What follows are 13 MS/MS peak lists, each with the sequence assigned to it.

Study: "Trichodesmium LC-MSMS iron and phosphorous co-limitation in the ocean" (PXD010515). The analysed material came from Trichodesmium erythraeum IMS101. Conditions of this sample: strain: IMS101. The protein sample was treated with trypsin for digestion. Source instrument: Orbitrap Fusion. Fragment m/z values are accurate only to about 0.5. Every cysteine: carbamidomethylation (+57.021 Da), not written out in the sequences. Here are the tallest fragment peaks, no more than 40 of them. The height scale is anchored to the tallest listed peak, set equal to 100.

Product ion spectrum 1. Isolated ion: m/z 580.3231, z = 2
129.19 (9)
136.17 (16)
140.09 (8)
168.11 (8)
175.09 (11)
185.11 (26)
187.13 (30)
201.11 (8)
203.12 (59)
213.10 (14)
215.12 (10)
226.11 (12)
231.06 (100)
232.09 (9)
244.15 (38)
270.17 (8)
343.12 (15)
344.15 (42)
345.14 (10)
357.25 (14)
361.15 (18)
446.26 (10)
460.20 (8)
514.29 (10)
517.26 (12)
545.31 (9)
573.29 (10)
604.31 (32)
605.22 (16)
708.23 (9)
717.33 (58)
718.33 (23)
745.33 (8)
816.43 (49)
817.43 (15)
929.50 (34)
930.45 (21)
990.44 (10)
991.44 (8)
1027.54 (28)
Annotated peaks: 244.15 (y(2)); 357.25 (y(3)); 517.26 (y(4)); 604.31 (y(5)); 717.33 (y(6)); 816.43 (y(7)); 929.50 (y(8)); 231.06 (b(2)); 344.15 (b(3)); 226.11 (y(2)-H2O); 213.10 (b(2)-H2O); 203.12 (a(2)); 605.22 (y(5) 13C); 718.33 (y(6) 13C); 817.43 (y(7) 13C); 930.45 (y(8) 13C)
ID: TELVLSCLPK
ID confidence: 99%
Chemical formula: C51H90N12O16S; From protein: FCP1 homology domain-containing protein (Tery_3107, Q10ZT4); Protein positions: 2-11; Precursor neutral mass: 1158.632 Da

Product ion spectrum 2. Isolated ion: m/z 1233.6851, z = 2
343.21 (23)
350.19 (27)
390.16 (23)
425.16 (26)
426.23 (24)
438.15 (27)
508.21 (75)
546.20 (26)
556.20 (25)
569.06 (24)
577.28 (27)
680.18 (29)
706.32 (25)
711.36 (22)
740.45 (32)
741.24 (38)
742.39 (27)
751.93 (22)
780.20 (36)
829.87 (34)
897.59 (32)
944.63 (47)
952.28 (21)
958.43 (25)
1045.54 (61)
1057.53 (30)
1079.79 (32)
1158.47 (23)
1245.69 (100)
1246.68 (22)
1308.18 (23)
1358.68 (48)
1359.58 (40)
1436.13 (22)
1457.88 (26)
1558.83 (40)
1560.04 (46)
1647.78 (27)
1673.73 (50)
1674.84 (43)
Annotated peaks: 343.21 (y(3)); 556.20 (y(6)); 740.45 (y(8)); 944.63 (y(10)); 1045.54 (y(11)); 1158.47 (y(12)); 1245.69 (y(13)); 1358.68 (y(14)); 680.18 (y(14)++); 1457.88 (y(15)); 1558.83 (y(16)); 780.20 (y(16)++); 1673.73 (y(17)); 1246.68 (y(13) 13C); 1359.58 (y(14) 13C); 1674.84 (y(17) 13C)
ID: GVEPTPLVDTVISLTGFALVGGPAR
ID confidence: 90%
Chemical formula: C112H184N28O34; From protein: magnesium chelatase (Tery_3224, Q10ZI2); Protein positions: 327-351; Precursor neutral mass: 2465.356 Da

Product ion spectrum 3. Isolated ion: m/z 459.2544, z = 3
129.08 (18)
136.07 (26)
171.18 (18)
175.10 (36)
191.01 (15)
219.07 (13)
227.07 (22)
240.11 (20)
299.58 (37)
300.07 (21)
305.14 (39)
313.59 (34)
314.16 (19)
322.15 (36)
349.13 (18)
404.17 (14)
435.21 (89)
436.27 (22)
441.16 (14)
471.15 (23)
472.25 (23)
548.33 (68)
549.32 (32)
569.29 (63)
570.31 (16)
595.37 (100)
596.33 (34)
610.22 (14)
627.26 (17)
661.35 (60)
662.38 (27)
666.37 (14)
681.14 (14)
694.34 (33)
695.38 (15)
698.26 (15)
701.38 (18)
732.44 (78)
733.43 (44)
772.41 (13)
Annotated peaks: 175.10 (y(1)); 322.15 (y(2)); 435.21 (y(3)); 548.33 (y(4)); 661.35 (y(5)); 732.44 (y(6)); 129.08 (b(2)++); 471.15 (b(8)++); 305.14 (y(2)-NH3); 240.11 (b(2)-NH3); 627.26 (b(5)-NH3); 698.26 (b(6)-NH3); 349.13 (b(6)-H2O++); 136.07 (immonium Y); 436.27 (y(3) 13C); 549.32 (y(4) 13C); 662.38 (y(5) 13C); 733.43 (y(6) 13C)
ID: QQYSHALLLFR
ID confidence: 99%
Chemical formula: C64H98N18O16; From protein: DNA mismatch repair protein MutS (mutS, Q10YG4); Protein positions: 50-60; Precursor neutral mass: 1374.741 Da

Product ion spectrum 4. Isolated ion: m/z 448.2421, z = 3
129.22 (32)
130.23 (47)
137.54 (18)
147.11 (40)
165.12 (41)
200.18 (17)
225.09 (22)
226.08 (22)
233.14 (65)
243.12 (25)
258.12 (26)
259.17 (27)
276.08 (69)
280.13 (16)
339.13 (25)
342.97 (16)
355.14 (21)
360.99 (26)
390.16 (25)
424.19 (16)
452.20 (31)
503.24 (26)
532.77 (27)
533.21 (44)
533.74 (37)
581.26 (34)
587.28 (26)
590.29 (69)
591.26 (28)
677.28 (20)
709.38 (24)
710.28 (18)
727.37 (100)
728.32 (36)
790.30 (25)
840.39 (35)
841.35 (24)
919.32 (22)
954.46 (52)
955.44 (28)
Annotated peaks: 147.11 (y(1)); 276.08 (y(2)); 590.29 (y(5)); 727.37 (y(6)); 258.12 (y(2)-H2O); 259.17 (y(2)-NH3); 709.38 (y(6)-H2O); 355.14 (y(6)-H2O++); 532.77 (y(9)-H2O++); 233.14 (a(2)); 243.12 (b(2)-H2O or y(6)+++); 503.24 (y(4) or b(4)); 840.39 (y(7) or b(7)); 954.46 (y(8) or b(8)); 591.26 (y(5) 13C); 728.32 (y(6) 13C)
ID: IFQNIHSNLEK
ID confidence: 99%
Chemical formula: C60H95N17O18; From protein: Uncharacterized protein (Tery_3870, Q10XW5); Protein positions: 66-76; Precursor neutral mass: 1341.704 Da

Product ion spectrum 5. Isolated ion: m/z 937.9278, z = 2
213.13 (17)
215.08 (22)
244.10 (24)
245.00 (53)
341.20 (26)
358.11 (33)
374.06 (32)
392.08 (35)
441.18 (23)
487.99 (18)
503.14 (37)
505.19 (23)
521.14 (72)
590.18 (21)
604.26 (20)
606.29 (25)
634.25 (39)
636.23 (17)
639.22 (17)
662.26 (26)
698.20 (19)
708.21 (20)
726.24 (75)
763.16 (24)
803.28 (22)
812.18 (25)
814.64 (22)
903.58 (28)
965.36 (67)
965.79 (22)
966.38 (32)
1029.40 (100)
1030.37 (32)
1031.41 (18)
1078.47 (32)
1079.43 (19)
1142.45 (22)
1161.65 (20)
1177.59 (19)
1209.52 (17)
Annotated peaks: 441.18 (y(4)); 803.28 (y(7)); 1029.40 (y(9)); 1142.45 (y(10)); 392.08 (b(3)); 521.14 (b(4)); 634.25 (b(5)); 374.06 (b(3)-H2O); 503.14 (b(4)-H2O); 606.29 (a(5)); 1030.37 (y(9) 13C)
ID: EFDEIVIPENM(+15.99)THPST
ID confidence: 90%
Chemical formula: C81H123N19O30S; From protein: Fumarate hydratase class II (fumC, Q116C7); Protein positions: 454-469; Precursor neutral mass: 1873.841 Da

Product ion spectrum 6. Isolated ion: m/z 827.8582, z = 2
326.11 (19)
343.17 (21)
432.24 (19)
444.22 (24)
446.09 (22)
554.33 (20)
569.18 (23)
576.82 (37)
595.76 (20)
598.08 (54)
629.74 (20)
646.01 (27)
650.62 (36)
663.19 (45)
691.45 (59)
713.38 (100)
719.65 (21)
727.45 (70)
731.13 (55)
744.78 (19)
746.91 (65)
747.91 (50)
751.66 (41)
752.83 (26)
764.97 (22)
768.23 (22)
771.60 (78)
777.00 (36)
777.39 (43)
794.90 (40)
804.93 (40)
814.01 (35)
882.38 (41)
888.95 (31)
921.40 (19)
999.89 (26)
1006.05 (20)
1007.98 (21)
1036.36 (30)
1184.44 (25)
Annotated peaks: 432.24 (y(4)); 691.45 (y(7)); 921.40 (y(9)); 1036.36 (y(10)); 771.60 (y(14)++); 343.17 (b(3)); 326.11 (b(3)-NH3); 444.22 (a(4))
ID: INDEFDETSGDADVK
ID confidence: 90%
Chemical formula: C68H103N17O31; Precursor neutral mass: 1653.702 Da

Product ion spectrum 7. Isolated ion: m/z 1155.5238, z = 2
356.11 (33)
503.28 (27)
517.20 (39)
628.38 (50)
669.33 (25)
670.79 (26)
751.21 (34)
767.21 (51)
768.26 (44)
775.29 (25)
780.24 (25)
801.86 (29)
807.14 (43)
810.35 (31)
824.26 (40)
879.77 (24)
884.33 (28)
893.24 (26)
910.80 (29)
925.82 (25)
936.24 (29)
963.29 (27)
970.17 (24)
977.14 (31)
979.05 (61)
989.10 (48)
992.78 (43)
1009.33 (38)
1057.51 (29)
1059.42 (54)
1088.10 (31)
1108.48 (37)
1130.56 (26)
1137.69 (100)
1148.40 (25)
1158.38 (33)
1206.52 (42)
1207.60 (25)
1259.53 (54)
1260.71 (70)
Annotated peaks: 503.28 (y(4)); 1158.38 (y(9)); 1259.53 (y(10)); 810.35 (b(7)); 356.11 (y(3)-H2O); 751.21 (y(12)++ or y(6)-NH3)
ID: SEYFGPEQITQFDHQEAQR
ID confidence: 90%
Chemical formula: C101H144N28O35; From protein: Cob(I)yrinic acid a,c-diamide adenosyltransferase (Tery_4685, Q10VS5); Protein positions: 94-112; Precursor neutral mass: 2309.033 Da

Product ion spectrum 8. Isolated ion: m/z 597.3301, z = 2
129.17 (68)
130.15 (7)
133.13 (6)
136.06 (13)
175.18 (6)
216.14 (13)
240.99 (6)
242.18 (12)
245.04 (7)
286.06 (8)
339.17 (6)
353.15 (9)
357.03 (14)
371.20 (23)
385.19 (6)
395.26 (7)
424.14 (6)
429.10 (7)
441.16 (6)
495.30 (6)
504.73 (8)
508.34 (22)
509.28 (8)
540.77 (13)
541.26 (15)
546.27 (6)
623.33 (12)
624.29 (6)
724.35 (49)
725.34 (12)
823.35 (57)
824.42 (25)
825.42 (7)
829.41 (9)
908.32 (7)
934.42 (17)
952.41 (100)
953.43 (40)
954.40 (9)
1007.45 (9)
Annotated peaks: 175.18 (y(1)); 395.26 (y(3)); 508.34 (y(4)); 623.33 (y(5)); 724.35 (y(6)); 823.35 (y(7)); 952.41 (y(8)); 541.26 (y(9)++); 242.18 (b(2)); 371.20 (b(3)); 934.42 (y(8)-H2O); 353.15 (b(3)-H2O); 136.06 (immonium Y); 509.28 (y(4) 13C); 624.29 (y(5) 13C); 725.34 (y(6) 13C); 824.42 (y(7) 13C); 953.43 (y(8) 13C)
ID: LKEVTDIYGR
ID confidence: 99%
Chemical formula: C53H88N14O17; From protein: 4-alpha-glucanotransferase (Tery_1296, Q116E8); Protein positions: 489-498; Precursor neutral mass: 1192.646 Da

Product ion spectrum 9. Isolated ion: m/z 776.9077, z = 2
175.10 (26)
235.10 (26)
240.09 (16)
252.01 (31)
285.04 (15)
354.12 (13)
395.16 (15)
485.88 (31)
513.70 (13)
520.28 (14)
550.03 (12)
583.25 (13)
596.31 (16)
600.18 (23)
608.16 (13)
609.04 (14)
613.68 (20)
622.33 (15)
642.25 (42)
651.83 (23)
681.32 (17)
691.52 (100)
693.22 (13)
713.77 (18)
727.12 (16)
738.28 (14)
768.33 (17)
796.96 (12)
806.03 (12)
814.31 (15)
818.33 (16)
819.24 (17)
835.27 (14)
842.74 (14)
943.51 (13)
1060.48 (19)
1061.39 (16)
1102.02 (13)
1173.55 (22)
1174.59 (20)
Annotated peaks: 175.10 (y(1)); 818.33 (y(7)); 1060.48 (y(9)); 1173.55 (y(10)); 651.83 (y(11)++); 252.01 (b(2)); 622.33 (b(5)); 642.25 (y(11)-H2O++); 235.10 (b(2)-NH3); 1061.39 (y(9) 13C); 1174.59 (y(10) 13C)
ID: NHQIELSSLQEVR
ID confidence: 99%
Chemical formula: C65H109N21O23; From protein: Uncharacterized protein (Tery_0151, Q11A28); Protein positions: 235-247; Precursor neutral mass: 1551.801 Da

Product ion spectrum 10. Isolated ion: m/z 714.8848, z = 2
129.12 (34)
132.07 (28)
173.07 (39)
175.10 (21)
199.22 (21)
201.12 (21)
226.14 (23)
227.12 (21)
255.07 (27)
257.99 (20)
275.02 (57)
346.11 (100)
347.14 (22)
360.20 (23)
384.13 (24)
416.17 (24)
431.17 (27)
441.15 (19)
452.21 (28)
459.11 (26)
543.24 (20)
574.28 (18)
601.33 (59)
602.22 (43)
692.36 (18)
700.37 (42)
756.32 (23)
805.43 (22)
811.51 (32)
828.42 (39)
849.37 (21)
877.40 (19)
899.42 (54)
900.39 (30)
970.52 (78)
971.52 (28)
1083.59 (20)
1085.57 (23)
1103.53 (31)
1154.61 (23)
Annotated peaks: 360.20 (y(4)); 431.17 (y(5)); 601.33 (y(7)); 700.37 (y(8)); 828.42 (y(9)); 899.42 (y(10)); 970.52 (y(11)); 1083.59 (y(12)); 1154.61 (y(13)); 275.02 (b(2)); 346.11 (b(3)); 459.11 (b(4)); 129.12 (y(1)-H2O); 257.99 (b(2)-NH3); 441.15 (b(4)-H2O); 900.39 (y(10) 13C); 971.52 (y(11) 13C)
ID: NCALAAQVGLAGGVK
ID confidence: 99%
Chemical formula: C60H105N19O19S; From protein: UDP-3-O-acylglucosamine N-acyltransferase (lpxD, Q10VF5); Protein positions: 255-269; Precursor neutral mass: 1427.755 Da

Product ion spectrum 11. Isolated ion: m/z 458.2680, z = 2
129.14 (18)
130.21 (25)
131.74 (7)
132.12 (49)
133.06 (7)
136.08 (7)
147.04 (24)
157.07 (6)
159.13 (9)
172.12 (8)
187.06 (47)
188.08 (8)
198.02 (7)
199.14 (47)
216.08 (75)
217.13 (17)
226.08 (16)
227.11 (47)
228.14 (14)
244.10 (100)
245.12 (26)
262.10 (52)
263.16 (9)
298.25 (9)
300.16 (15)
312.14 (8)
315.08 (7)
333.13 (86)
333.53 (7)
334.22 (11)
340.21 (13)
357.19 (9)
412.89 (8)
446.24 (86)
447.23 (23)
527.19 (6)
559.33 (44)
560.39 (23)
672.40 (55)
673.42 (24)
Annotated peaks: 147.04 (y(1)); 262.10 (y(2)); 333.13 (y(3)); 446.24 (y(4)); 559.33 (y(5)); 672.40 (y(6)); 244.10 (b(2)); 357.19 (b(3)); 129.14 (y(1)-H2O); 315.08 (y(3)-H2O); 226.08 (b(2)-H2O); 216.08 (a(2)); 159.13 (immonium W); 447.23 (y(4) 13C); 673.42 (y(6) 13C)
ID: GWLILADK
ID confidence: 99%
Chemical formula: C44H70N10O11; From protein: Beta-ketoacyl synthase (Tery_3819, Q10Y11); Protein positions: 1623-1630; Precursor neutral mass: 914.521 Da

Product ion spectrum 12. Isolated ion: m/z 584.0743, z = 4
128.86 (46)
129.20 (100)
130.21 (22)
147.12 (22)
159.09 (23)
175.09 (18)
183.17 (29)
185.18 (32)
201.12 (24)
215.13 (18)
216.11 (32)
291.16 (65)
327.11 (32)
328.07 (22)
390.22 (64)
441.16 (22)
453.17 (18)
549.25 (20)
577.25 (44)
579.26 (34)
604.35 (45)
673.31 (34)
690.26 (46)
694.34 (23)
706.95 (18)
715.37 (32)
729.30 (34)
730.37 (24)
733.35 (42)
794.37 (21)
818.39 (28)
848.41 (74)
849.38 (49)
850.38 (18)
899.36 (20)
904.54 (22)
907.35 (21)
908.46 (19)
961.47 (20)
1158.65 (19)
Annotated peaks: 147.12 (y(1)); 291.16 (y(3)); 390.22 (y(4)); 604.35 (y(6)); 733.35 (y(7)); 848.41 (y(8)); 961.47 (y(9)); 715.37 (y(13)++); 216.11 (b(2)); 453.17 (b(8)++); 577.25 (b(15)+++); 849.38 (y(8) 13C)
ID: SKPDNIHLKPIEIDETIVSGK
ID confidence: 99%
Chemical formula: C103H173N27O34; From protein: Uncharacterized protein (Tery_0196, Q119Y9); Protein positions: 13-33; Precursor neutral mass: 2332.268 Da

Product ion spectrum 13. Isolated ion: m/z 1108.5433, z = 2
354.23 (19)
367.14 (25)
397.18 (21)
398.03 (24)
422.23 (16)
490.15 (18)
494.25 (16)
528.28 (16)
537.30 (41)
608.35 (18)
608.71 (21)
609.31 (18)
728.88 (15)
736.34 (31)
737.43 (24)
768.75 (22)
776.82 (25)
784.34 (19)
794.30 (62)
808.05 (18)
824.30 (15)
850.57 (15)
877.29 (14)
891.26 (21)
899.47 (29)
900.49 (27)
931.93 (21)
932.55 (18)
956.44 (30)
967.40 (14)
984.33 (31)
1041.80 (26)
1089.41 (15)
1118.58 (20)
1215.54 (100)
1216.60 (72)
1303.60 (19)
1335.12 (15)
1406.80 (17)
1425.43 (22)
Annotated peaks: 367.14 (y(3)); 608.35 (y(5)); 794.30 (y(7)); 1118.58 (y(10)); 1215.54 (y(11)); 528.28 (b(5)); 397.18 (b(4)-H2O); 398.03 (b(4)-NH3); 984.33 (b(9)-NH3); 1216.60 (y(11) 13C)
ID: ANTQLQEESPPNIDAQIYGK
ID confidence: 90%
Chemical formula: C95H150N26O35; From protein: Transferase hexapeptide repeat (Tery_3847, Q10XY5); Protein positions: 260-279; Precursor neutral mass: 2215.072 Da